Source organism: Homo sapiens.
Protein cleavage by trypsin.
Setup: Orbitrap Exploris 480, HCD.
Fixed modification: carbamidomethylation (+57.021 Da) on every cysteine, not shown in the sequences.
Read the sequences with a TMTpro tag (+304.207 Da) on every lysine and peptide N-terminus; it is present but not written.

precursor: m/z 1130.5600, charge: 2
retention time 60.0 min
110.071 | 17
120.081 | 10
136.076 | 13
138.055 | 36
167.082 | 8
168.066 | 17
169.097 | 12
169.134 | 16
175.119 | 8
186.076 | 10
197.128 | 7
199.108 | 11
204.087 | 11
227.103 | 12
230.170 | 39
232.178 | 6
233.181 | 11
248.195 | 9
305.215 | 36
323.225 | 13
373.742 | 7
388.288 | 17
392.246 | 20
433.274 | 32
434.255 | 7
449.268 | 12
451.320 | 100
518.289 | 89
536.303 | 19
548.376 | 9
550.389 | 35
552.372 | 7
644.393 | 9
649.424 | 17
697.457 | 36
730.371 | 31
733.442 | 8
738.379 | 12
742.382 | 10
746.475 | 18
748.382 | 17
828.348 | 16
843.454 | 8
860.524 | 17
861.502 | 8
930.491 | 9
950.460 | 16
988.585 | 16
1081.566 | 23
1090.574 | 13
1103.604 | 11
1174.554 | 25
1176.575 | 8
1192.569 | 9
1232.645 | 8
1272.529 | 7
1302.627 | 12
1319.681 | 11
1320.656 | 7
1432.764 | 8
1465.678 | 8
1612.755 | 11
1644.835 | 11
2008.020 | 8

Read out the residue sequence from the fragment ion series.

For the precursor at m/z 1130.5600 in charge state 2+, the neutral mass is 2259.105 Da.

For the y series, read from the C-terminus and start from water plus a proton (19.018):
y1 451.320: +432.302 = K(+304.21)
y2 550.389: +99.069 = V
y3 697.457: +147.068 = F
y4 860.524: +163.067 = Y
y5 988.585: +128.061 = Q
y6 1103.604: +115.019 = D
y7 1232.645: +129.041 = E
y8 1319.681: +87.036 = S
y9 1432.764: +113.083 = L/I
y11 1644.835: +212.071 = possibly D + P (order not shown)
From the last y ion to the whole peptide (MH+): 615.28 = a stretch that the mass alone does not identify

Beginning at a proton (1.007), read the b ions from the N-terminus:
b1 392.246: +391.239 = S with the terminal +304.21
b2 449.268: +57.022 = G
b ion 828.348: +379.080 = a stretch that the mass alone does not identify
b ion 1272.529: +444.181 = a stretch that the mass alone does not identify

From b 449.268, y 1644.835 and the neutral mass: 167.02 = S(+79.97)

What the steps support is SGS[Phospho](212.071 Da)LSEDQYFVK; they leave the rest open. L stands for leucine or isoleucine, which have the same mass.

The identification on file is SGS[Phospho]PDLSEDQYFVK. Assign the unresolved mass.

- PD: calculated 212.080, observed 212.071
Total: 2259.096 Da calculated, 2259.105 Da from the precursor.

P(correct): 0.99
Peaks accounted for:
imm F 120.081
imm Y 136.076
tag ion 305.215
b1 392.246
b2 449.268
y1 451.320
b3-H3PO4 518.289
y2 550.389
y3 697.457
b5-H3PO4 730.371
b5 828.348
b6-H3PO4 843.454
y4 860.524
b7-H3PO4 930.491
y5 988.585
precursor-H3PO4++ 1081.566
y6 1103.604
b9-H3PO4 1174.554
y7 1232.645
b9 1272.529
y8 1319.681
y9 1432.764
b11-H3PO4 1465.678
b12-H3PO4 1612.755
y11 1644.835